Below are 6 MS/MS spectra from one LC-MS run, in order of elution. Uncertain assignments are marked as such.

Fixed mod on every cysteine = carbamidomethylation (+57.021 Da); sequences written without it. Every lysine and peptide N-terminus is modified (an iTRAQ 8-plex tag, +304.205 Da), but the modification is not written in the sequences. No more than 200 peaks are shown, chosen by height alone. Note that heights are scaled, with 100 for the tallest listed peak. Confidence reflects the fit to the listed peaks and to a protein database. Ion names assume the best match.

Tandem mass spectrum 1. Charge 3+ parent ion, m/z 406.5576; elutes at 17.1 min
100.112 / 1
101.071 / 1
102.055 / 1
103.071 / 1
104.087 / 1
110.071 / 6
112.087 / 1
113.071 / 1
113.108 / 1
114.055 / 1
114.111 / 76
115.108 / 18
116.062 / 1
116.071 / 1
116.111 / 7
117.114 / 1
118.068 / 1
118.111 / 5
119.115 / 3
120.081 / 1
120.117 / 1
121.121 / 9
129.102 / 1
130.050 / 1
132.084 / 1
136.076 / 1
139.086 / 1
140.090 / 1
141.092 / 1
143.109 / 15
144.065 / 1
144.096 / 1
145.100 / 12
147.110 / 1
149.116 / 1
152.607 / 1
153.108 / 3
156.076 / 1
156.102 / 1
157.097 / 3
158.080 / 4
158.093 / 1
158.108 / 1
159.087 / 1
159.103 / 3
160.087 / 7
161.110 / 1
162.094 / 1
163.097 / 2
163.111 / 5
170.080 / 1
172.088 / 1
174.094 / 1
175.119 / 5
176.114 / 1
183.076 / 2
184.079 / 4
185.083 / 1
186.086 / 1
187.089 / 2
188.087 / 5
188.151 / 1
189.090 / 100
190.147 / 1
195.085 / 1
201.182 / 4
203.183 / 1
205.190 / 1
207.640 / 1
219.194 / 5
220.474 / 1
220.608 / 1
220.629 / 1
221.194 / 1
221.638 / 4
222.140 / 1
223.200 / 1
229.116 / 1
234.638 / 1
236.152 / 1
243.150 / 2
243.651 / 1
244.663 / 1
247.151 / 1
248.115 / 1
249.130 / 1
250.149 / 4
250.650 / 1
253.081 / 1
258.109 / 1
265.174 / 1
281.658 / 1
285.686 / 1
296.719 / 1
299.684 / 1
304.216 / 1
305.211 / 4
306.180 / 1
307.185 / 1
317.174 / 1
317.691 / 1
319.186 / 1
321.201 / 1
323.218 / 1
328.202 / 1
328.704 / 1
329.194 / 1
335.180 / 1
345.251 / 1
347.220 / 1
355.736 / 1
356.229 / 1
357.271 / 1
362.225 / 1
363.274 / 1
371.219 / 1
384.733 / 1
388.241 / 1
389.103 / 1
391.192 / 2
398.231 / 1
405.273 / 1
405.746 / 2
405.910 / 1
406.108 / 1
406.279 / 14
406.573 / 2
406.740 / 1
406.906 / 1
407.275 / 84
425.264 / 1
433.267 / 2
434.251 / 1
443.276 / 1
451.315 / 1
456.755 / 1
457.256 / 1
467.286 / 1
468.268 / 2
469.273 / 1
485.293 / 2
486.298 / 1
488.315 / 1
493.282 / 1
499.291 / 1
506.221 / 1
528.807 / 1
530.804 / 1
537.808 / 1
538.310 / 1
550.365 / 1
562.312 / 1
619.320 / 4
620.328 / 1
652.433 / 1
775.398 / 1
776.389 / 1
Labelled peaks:
- 175.12: y1+
- 391.19: y3+
- 506.22: y4+
- 775.40: y7+
- 221.64: b1++
- 499.29: b2+
- 250.15: b2++
- 299.68: b3++
- 356.23: b4++
- 158.09: y1-NH3+
- 347.22: b4-H2O++
- 102.06: imm(E)
- 110.07: imm(H)
- 112.09: imm(R-NH3)
- 305.21: intact tag
- 113.11: reporter
- 114.11: reporter
- 115.11: reporter
- 116.11: reporter
- 117.11: reporter
- 118.11: reporter
- 119.12: reporter
- 120.12: reporter
- 121.12: reporter
- 222.14: b1++ M+1
- 250.65: b2++ M+1
Best hit: HGVLDSER picked at isotope +1 [less likely]

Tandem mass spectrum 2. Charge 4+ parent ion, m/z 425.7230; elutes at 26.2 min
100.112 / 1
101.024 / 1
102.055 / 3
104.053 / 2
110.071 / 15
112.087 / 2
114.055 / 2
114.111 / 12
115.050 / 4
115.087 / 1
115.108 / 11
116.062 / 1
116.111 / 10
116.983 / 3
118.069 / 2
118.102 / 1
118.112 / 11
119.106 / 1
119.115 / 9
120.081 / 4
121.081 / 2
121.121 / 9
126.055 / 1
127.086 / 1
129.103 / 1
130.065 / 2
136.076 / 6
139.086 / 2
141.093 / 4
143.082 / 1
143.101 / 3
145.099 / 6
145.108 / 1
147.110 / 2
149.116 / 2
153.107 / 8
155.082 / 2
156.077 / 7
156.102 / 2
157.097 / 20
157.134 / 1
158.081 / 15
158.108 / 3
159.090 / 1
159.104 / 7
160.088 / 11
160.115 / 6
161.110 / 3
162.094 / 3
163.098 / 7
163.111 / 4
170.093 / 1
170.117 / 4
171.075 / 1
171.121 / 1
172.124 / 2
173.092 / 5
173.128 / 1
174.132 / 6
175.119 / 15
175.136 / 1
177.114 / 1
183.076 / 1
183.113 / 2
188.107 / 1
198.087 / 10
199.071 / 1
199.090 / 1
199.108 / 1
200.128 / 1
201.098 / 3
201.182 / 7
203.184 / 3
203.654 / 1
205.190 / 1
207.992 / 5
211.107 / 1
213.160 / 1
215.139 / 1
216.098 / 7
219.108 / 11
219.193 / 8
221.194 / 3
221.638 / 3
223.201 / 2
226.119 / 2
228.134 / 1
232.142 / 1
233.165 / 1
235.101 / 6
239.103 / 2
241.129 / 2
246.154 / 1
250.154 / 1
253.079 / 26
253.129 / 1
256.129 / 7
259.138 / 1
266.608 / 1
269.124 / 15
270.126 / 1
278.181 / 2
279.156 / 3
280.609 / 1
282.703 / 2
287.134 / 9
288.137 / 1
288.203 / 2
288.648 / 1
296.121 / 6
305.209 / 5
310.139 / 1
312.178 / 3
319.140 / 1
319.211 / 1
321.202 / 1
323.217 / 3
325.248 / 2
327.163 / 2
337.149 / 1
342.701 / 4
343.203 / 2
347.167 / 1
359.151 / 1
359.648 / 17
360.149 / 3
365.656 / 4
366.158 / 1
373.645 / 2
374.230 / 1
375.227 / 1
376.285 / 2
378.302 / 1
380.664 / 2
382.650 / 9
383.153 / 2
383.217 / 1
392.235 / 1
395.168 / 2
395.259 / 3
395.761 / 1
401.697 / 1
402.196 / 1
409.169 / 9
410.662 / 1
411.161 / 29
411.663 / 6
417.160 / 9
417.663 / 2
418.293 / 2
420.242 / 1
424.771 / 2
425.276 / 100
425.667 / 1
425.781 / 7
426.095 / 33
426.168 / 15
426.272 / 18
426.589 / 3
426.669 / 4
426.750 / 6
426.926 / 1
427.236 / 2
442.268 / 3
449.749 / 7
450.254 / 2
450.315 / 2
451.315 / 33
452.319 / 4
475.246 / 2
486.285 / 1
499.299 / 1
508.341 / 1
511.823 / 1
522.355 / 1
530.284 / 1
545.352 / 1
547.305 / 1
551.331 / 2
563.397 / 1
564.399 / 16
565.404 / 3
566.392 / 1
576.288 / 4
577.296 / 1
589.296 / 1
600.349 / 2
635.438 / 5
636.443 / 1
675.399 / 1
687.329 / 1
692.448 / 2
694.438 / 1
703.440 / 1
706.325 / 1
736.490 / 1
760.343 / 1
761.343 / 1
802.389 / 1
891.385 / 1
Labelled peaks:
- 175.12: y1+
- 312.18: y2+
- 475.25: y3+
- 576.29: y4+
- 288.65: y4++
- 802.39: y6+
- 401.70: y6++
- 287.13: y9++++
- 442.27: b1+
- 221.64: b1++
- 278.18: b2++
- 342.70: b3++
- 392.24: b4++
- 449.75: b5++
- 687.33: y5-H2O+
- 102.06: imm(E)
- 110.07: imm(H)
- 112.09: imm(R-NH3)
- 136.08: imm(Y)
- 305.21: intact tag
- 114.11: reporter
- 115.11: reporter
- 116.11: reporter
- 118.10: reporter
- 118.11: reporter
- 119.11: reporter
- 119.12: reporter
- 121.12: reporter
- 343.20: b3++ M+1
- 402.20: y6++ M+1
- 450.25: b5++ M+1
- 577.30: y4+ M+1
Best hit: HLEVDPETYHR [more likely than not]

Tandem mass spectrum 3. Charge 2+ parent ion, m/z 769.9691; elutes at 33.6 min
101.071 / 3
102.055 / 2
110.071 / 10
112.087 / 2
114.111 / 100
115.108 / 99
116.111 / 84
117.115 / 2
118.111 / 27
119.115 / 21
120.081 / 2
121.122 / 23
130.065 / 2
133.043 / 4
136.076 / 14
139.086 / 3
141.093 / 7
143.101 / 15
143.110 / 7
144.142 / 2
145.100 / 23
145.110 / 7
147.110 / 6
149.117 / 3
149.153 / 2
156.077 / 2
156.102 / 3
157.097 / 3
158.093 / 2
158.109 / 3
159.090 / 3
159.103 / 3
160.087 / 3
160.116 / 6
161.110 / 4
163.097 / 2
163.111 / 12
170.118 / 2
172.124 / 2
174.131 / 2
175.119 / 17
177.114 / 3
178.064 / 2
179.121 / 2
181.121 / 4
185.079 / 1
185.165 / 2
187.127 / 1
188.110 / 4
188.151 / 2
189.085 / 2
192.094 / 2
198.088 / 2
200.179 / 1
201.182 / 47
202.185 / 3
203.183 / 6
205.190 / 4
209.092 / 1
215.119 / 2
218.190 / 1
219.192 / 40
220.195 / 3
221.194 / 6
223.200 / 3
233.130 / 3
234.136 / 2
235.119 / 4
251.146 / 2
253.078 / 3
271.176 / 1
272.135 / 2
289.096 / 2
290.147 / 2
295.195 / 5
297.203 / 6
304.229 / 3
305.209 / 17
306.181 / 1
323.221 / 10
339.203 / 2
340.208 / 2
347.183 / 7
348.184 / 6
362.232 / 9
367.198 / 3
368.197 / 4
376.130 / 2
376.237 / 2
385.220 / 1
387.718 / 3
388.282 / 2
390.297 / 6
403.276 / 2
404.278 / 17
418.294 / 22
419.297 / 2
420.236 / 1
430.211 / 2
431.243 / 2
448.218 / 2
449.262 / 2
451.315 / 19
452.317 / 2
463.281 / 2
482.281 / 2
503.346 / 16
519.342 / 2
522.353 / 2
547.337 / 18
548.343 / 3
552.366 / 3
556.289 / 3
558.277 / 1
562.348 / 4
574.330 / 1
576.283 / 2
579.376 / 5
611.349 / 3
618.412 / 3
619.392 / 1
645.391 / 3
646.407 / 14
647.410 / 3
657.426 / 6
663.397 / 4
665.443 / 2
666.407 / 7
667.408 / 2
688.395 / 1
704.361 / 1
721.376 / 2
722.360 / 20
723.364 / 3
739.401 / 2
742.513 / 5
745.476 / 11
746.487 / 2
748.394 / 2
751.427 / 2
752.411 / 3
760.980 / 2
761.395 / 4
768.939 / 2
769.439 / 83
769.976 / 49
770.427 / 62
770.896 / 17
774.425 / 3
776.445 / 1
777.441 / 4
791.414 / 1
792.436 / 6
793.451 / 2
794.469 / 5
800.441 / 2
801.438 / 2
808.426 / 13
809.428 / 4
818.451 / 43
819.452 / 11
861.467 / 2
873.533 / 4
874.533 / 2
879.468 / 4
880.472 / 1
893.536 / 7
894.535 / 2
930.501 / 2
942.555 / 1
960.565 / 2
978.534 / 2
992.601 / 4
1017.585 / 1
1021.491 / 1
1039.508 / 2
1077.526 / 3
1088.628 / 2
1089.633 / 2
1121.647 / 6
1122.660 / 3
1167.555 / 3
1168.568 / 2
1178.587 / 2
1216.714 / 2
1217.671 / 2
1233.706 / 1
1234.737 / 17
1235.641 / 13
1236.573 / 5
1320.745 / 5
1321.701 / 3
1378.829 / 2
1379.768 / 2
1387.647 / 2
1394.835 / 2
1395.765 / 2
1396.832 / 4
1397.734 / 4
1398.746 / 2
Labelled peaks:
- 451.32: y1+
- 522.35: y2+
- 579.38: y3+
- 666.41: y4+
- 794.47: y5+
- 893.54: y6+
- 992.60: y7+
- 1121.65: y8+
- 418.29: b1+
- 547.34: b2+
- 646.41: b3+
- 745.48: b4+
- 873.53: b5+
- 960.57: b6+
- 1017.59: b7+
- 1088.63: b8+
- 562.35: y3-NH3+
- 777.44: y5-NH3+
- 942.56: b6-H2O+
- 390.30: a1+
- 519.34: a2+
- 618.41: a3+
- 769.98: parent++
- 101.07: imm(Q)
- 102.06: imm(E)
- 114.11: reporter
- 115.11: reporter
- 116.11: reporter
- 117.12: reporter
- 118.11: reporter
- 119.12: reporter
- 121.12: reporter
- 419.30: b1+ M+1
- 452.32: y1+ M+1
- 548.34: b2+ M+1
- 647.41: b3+ M+1
- 667.41: y4+ M+1
- 874.53: b5+ M+1
- 894.54: y6+ M+1
- 1089.63: b8+ M+1
- 1122.66: y8+ M+1
Best hit: LEVVQSGAK [almost certain]
Monoisotopic mass: 1537.9289 Da; Mass error: -3.4 ppm; Explained intensity: 39%; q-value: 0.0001; Order taken from the database: none

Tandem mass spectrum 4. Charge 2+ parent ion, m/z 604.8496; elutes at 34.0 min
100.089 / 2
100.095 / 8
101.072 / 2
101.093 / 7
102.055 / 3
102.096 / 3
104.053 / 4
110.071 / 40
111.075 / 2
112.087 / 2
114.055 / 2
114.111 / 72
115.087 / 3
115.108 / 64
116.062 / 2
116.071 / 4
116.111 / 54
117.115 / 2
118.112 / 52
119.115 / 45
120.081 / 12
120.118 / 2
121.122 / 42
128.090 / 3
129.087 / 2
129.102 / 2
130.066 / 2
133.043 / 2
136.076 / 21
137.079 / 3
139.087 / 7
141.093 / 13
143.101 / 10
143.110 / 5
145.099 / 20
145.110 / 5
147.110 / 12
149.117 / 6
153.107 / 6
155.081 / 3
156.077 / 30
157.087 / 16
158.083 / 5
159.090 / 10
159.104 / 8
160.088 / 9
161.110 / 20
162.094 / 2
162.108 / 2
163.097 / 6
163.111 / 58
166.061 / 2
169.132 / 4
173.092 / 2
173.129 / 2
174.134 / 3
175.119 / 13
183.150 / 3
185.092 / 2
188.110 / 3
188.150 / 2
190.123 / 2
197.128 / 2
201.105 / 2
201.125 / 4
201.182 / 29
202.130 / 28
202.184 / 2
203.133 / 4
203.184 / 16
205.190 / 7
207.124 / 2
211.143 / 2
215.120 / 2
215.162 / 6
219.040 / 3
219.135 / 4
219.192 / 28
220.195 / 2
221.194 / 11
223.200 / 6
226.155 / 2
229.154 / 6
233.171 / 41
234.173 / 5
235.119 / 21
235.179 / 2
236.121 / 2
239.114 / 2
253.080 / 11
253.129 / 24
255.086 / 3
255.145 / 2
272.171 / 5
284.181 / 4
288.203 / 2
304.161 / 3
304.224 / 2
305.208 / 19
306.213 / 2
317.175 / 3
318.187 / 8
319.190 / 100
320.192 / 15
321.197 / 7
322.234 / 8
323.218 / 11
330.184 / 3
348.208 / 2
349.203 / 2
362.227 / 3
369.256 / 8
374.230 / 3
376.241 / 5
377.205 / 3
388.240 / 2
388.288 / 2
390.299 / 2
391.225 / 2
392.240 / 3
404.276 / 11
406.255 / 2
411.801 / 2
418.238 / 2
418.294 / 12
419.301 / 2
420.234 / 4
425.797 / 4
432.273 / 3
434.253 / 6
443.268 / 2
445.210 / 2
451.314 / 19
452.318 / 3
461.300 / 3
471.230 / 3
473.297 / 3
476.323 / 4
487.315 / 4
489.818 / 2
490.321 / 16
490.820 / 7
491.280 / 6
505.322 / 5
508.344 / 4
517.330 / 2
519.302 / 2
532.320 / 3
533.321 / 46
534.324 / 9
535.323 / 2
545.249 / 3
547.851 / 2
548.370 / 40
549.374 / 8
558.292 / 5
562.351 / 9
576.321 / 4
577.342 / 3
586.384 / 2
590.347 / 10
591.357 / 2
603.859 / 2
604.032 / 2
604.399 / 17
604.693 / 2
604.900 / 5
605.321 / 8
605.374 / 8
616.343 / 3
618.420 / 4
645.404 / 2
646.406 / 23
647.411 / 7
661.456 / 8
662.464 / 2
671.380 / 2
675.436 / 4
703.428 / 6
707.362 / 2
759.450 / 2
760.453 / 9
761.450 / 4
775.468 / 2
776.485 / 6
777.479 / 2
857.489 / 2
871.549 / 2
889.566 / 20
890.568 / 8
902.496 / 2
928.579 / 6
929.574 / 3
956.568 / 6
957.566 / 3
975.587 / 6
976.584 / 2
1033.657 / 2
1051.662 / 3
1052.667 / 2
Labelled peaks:
- 156.08: y1+
- 253.13: y2+
- 434.25: b1+
- 491.28: b2+
- 590.35: b3+
- 703.43: b4+
- 760.45: b5+
- 857.49: b6+
- 956.57: b7+
- 235.12: y2-H2O+
- 406.26: a1+
- 562.35: a3+
- 675.44: a4+
- 928.58: a7+
- 102.06: imm(E)
- 110.07: imm(H)
- 114.11: reporter
- 115.11: reporter
- 116.11: reporter
- 117.12: reporter
- 118.11: reporter
- 119.12: reporter
- 120.12: reporter
- 121.12: reporter
- 111.08: imm(H) M+1
- 236.12: y2-H2O+ M+1
- 761.45: b5+ M+1
- 929.57: a7+ M+1
- 957.57: b7+ M+1
Best hit: EGVLGPVPH [more likely than not]

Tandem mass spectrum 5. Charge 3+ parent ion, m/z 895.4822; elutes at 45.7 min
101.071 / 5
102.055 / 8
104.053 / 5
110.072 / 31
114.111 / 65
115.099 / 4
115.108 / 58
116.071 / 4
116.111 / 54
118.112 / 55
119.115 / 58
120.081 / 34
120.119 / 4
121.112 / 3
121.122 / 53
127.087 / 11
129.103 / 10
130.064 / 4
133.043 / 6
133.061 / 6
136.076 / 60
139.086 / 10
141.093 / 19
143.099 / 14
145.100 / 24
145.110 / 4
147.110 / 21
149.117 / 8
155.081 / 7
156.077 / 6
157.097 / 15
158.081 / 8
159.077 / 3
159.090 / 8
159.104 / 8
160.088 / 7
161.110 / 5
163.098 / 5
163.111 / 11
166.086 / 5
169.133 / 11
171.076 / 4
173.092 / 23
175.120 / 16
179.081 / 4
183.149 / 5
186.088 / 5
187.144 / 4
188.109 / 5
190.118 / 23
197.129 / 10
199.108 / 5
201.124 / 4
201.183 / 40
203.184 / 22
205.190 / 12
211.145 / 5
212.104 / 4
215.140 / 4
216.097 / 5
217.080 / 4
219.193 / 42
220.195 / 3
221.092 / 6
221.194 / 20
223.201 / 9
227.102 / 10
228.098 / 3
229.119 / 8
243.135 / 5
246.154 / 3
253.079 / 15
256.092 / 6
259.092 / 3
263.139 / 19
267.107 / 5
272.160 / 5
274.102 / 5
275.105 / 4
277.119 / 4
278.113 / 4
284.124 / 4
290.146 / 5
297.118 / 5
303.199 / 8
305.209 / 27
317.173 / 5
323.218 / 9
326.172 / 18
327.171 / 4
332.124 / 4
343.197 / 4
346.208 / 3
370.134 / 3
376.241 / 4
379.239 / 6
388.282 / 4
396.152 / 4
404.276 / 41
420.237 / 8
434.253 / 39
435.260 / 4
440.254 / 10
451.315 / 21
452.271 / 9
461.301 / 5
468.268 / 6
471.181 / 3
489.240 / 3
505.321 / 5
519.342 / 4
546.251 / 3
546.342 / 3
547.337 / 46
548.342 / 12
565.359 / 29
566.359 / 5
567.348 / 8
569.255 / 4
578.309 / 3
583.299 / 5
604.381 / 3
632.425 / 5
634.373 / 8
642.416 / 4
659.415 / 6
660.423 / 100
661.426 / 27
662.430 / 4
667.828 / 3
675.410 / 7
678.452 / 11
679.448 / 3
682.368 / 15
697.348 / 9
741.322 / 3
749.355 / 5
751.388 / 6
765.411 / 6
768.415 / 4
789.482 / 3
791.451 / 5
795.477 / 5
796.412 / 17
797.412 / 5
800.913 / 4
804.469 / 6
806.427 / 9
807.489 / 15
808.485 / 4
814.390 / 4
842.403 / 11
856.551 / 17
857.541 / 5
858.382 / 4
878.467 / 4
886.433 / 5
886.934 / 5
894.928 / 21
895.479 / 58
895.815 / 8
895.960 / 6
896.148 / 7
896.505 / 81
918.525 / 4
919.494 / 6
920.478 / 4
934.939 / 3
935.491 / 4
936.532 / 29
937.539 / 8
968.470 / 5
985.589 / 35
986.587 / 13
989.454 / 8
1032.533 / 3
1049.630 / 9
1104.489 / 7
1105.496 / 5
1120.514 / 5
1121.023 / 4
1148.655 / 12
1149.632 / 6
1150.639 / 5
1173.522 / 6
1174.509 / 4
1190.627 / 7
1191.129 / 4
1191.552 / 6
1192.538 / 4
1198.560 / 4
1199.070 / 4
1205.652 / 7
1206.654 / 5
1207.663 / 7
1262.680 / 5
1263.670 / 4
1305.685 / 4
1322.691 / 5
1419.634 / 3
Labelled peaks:
- 133.06: y1+
- 565.36: y2+
- 678.45: y3+
- 807.49: y4+
- 936.53: y5+
- 1049.63: y6+
- 1207.66: y8+
- 434.25: b1+
- 547.34: b2+
- 660.42: b3+
- 856.55: b5+
- 985.59: b6+
- 1148.66: b7+
- 1205.65: b8+
- 1262.68: b9+
- 789.48: y4-H2O+
- 918.53: y5-H2O+
- 919.49: y5-NH3+
- 642.42: b3-H2O+
- 519.34: a2+
- 632.43: a3+
- 216.10: GGT internal
- 272.16: GTI internal
- 278.11: YGG internal
- 326.17: PVE internal
- 102.06: imm(E)
- 136.08: imm(Y)
- 114.11: reporter
- 115.11: reporter
- 116.11: reporter
- 118.11: reporter
- 119.12: reporter
- 120.12: reporter
- 121.11: reporter
- 121.12: reporter
- 435.26: b1+ M+1
- 548.34: b2+ M+1
- 566.36: y2+ M+1
- 661.43: b3+ M+1
- 662.43: b3+ M+2
- 808.49: y4+ M+1
- 937.54: y5+ M+1
- 986.59: b6+ M+1
- 1206.65: b8+ M+1
Best hit: EILPVEYGGTNGTIEEIKN [highly likely]
Monoisotopic mass: 2683.4530 Da; Mass error: -10.5 ppm; Explained intensity: 40%; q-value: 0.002; Order taken from the database: P4-V5, T10-N11, G12-T13

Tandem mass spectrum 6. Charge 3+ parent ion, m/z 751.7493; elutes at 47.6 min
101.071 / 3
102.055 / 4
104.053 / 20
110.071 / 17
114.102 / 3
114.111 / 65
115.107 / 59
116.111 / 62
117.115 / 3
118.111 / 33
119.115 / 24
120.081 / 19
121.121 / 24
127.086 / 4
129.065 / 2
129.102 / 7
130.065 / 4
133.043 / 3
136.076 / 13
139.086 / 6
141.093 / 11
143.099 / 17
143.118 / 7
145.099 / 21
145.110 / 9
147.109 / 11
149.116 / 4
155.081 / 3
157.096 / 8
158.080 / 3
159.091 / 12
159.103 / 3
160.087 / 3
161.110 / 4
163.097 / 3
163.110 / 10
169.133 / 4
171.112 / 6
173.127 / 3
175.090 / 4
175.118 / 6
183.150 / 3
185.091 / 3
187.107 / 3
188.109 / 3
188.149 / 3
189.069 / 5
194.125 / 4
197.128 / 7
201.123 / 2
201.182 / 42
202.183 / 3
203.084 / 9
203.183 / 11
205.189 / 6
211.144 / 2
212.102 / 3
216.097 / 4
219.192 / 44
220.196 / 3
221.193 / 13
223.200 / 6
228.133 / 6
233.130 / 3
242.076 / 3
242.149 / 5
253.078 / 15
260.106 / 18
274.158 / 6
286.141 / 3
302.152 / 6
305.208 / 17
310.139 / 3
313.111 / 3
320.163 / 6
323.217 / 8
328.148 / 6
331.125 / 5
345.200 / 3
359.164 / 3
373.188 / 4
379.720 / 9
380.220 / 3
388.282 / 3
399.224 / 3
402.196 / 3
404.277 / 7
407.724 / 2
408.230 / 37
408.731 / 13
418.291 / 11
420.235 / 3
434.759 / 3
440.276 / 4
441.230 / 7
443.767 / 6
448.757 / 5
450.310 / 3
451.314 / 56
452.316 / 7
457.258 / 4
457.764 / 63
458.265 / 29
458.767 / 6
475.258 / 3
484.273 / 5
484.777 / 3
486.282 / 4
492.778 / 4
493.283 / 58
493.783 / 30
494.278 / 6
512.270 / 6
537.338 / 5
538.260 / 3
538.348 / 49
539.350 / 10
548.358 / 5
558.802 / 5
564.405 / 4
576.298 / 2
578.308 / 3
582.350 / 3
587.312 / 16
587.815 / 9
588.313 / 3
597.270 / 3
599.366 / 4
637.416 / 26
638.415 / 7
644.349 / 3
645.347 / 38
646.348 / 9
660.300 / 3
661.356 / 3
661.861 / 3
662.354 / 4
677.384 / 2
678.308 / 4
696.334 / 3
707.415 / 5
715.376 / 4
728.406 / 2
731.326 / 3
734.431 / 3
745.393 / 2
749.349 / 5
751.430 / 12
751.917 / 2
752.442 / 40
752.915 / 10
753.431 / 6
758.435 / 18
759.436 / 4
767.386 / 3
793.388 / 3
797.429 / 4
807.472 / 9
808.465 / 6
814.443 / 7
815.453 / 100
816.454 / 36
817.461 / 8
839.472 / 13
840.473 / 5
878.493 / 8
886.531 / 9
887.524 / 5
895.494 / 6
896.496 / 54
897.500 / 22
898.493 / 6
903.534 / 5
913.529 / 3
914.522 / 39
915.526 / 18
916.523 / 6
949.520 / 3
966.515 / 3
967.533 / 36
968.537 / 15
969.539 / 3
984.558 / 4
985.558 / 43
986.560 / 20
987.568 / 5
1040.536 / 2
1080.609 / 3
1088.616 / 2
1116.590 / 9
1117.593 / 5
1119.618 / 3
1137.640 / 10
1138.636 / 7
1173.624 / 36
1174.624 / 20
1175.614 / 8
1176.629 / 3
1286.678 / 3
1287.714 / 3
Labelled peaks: none made
Best hit: unassigned

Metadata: The biological material was derived from Penaeus vannamei. Sample details: material: hepatopancreas; treatment: white spot syndrome virus infection; time: 12 h post infection. Digestion: trypsin. The experiment used Q Exactive HF as its mass spectrometer.